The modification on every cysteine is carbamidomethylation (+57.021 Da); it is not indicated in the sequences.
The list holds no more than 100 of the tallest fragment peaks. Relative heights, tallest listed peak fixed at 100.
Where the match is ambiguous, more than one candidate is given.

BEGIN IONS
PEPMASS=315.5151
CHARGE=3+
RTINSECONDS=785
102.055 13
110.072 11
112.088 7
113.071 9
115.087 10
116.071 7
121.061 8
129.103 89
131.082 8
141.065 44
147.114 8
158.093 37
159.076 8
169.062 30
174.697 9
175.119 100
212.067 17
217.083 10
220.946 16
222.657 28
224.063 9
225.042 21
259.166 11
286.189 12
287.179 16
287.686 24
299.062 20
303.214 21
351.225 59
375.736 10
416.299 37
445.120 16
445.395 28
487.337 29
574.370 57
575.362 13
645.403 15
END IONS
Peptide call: ANNASAIKR
Conf.: very high
Mods: none
Molecular formula: C38H69N15O13
Theoretical neutral mass: 943.5199 Da
Intensity explained: 50%
Precursor neutral mass: 943.523 Da
Fragment annotation:
* 112.088 = Imm-R-17
* 131.082 = internal-AS-28
* 141.065 = internal-AS-18
* 158.093 = a2
* 159.076 = internal-AS
* 169.062 = b2-17
* 175.119 = y1
* 286.189 = y2-17
* 287.686 = y5(2+)
* 303.214 = y2
* 416.299 = y3
* 487.337 = y4
* 574.370 = y5
* 645.403 = y6

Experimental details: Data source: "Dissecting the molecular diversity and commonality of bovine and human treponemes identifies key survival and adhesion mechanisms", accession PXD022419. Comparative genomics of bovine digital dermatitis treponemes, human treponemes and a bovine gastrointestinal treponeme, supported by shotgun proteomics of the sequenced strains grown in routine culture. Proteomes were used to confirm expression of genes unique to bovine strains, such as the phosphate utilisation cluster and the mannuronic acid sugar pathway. The sample: material: cell pellet. Enzymatic digestion was performed using trypsin. Data acquired on Q Exactive.